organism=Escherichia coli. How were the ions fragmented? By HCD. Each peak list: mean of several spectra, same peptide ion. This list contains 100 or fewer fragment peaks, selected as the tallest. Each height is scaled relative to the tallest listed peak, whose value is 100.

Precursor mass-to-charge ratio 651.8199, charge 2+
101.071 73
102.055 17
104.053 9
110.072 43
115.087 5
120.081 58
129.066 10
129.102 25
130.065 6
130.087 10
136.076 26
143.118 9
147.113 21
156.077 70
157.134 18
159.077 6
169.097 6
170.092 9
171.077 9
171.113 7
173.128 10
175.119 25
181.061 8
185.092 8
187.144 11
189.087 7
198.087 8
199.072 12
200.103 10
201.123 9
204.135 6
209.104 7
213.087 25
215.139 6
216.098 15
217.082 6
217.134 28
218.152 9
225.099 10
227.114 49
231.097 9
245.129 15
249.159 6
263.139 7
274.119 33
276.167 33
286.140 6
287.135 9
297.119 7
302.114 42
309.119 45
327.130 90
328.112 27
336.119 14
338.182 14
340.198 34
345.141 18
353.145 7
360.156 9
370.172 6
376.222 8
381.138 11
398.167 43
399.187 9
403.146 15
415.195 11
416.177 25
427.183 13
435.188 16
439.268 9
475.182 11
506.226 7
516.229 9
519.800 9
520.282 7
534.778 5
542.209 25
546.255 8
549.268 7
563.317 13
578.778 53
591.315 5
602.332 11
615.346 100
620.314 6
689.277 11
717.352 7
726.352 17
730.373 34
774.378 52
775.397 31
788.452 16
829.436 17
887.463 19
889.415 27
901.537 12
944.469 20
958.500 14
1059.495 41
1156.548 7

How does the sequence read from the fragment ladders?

Precursor m/z 651.8199, charge 2+, neutral mass 1301.625 Da.

y-ion series, C-terminus onward, starting at 19.018 (water plus a proton):
y1 156.077: +137.059 = H
y2 227.114: +71.037 = A
y3 340.198: +113.084 = L/I
y4 439.268: +99.070 = V
y5 602.332: +163.064 = Y
y6 717.352: +115.020 = D
y7 774.378: +57.026 = G
y8 887.463: +113.085 = L/I
y9 958.500: +71.037 = A
End of the y ladder to MH+: 344.13 = a gap, not read here

From a start of one proton (1.007), the b ions read from the N-terminal end:
b2 217.082: +216.075 = a gap (could be C + L/I, or D + T, or E + S, in either order)
b3 345.141: +128.059 = Q
b4 416.177: +71.036 = A

So far the sequence reads (216.075 Da)QALGDYVLAH, with masses in place of the unread parts. Mass does not tell L from I, so L stands for either.

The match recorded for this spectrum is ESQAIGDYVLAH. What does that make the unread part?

- ES: calculated 216.075, observed 216.075
The peptide's calculated mass is 1301.625 Da.

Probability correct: 99%
Ion assignments:
101.071 imm Q
102.055 a1
110.072 imm H
136.076 imm Y
156.077 y1
189.087 a2
199.072 b2-H2O
209.104 y2-H2O
217.082 b2
227.114 y2
286.140 int. IGD
287.135 int. SQA
327.130 b3-H2O
328.112 b3-NH3
336.119 int. GDY
340.198 y3
345.141 b3
376.222 int. YVL
398.167 b4-H2O
416.177 b4
435.188 int. GDYV
439.268 y4
534.778 y10-H2O^2+
602.332 y5
717.352 y6
774.378 y7
887.463 y8
958.500 y9
1059.495 b10-NH3